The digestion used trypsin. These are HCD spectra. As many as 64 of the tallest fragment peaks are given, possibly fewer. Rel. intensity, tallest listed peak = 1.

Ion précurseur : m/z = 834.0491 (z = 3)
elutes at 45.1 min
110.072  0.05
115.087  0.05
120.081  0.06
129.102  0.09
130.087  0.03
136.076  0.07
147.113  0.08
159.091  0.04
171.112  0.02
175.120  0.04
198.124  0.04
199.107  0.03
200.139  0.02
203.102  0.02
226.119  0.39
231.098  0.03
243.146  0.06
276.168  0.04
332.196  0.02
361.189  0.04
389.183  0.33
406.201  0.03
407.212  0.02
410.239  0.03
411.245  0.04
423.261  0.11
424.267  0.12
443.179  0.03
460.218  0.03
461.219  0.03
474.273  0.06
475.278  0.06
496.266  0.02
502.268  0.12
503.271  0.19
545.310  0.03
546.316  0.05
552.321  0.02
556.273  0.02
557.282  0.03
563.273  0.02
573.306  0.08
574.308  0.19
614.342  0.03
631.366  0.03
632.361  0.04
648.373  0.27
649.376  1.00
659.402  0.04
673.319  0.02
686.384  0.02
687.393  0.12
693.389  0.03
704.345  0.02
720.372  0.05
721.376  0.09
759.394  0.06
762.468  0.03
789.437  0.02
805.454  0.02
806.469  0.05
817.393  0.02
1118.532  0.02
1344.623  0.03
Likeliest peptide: ANWGTPTDEIAPETEEPVTEGEK, 60%
Measured neutral mass: 2499.125 Da
Assigned peaks: {"129.10": "y1-H2O", "147.11": "y1", "759.39": "y7", "159.09": "imm(W)", "130.09": "y1-NH3", "1344.62": "y12", "1118.53": "y10", "563.27": "y5"}